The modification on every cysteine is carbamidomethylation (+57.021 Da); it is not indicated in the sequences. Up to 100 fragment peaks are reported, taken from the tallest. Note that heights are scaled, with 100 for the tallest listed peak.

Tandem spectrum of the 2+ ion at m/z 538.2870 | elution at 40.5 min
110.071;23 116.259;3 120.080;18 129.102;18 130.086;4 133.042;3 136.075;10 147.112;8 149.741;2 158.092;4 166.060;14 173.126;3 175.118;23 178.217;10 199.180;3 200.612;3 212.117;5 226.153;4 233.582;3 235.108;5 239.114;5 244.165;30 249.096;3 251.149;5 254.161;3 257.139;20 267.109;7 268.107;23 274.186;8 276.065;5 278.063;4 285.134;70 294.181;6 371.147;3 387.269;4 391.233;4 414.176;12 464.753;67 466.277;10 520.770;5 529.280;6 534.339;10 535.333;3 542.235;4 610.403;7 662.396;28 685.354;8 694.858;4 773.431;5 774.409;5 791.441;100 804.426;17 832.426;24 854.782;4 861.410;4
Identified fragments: y1 = 175.118, y2 = 274.186, y3 = 387.269, y4 = 534.339, y5 = 662.396, y6 = 791.441, y7²⁺ = 464.753, b2 = 285.134, b3 = 414.176, b4 = 542.235, y1-NH3 = 158.092, y6-H2O = 773.431, y6-NH3 = 774.409, a2 = 257.139, precursor-H2O²⁺ = 529.280, internal HE-CO = 239.114, internal HE-H2O = 249.096, internal HE = 267.109, imm(H) = 110.071, imm(F) = 120.080
Plausible peptides:
- FHEQFIVR (very high)
PTMs: none
Elemental formula: C51H74N14O12
Calculated monoisotopic mass: 1074.5611 Da
Error: -1.5 ppm
Share of listed intensity explained: 61%
Source protein: Fragile X messenger ribonucleoprotein 1 (FMR1, Q06787)
Protein's organism: Homo sapiens
Order taken from the database: none

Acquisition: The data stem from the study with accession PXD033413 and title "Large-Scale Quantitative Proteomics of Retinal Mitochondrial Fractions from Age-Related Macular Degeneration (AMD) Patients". Sample organism: Homo sapiens. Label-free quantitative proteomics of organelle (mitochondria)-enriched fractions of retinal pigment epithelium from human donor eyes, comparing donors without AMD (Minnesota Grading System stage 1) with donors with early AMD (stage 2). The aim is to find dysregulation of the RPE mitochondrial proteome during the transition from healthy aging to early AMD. Sample conditions: material: retinal pigment epithelium, organelle-enriched fraction; clinical group: no AMD (Minnesota Grading System stage 1). Proteolytic enzyme: trypsin. Tandem mass spectra were obtained on Orbitrap Fusion Lumos.